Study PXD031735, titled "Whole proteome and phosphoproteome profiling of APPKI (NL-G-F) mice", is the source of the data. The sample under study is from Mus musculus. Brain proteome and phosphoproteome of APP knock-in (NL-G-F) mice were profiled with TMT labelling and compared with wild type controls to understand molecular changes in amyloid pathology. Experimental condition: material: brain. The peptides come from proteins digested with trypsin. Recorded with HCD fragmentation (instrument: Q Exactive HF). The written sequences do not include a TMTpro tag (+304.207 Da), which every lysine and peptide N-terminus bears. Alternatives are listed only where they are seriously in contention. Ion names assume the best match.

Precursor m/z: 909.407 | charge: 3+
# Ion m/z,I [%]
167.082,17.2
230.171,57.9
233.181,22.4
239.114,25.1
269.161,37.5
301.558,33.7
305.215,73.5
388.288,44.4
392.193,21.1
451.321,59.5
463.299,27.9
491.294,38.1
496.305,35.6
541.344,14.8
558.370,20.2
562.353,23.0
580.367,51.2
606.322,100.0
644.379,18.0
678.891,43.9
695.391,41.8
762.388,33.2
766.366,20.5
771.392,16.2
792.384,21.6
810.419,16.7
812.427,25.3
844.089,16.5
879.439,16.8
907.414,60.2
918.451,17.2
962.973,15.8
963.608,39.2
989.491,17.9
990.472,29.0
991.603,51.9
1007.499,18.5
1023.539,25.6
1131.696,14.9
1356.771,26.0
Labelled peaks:
* 451.321 = y(1) +K
* 580.367 = y(2) +E
* 695.391 = y(3) +D
* 810.419 = y(4) +D
* 491.294 = b(1) +W
* 606.322 = b(2) +D
* 792.384 = b(4) +GE
* 907.414 = b(5) +D
* 562.353 = y(2)-H2O
* 879.439 = y(5)-H3PO4
* 1007.499 = y(6)-H3PO4
* 762.388 = b(8)-H3PO4(2+)
* 463.299 = a(1)
* 305.215 = whole tag
Best match: WDGEDKS(ph)DQS(ph)DDEK [0.99]
Modified residues: phosphorylation on S7 and phosphorylation on S10; Explained intensity: 45%; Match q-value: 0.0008; Precursor neutral mass: 2725.199 Da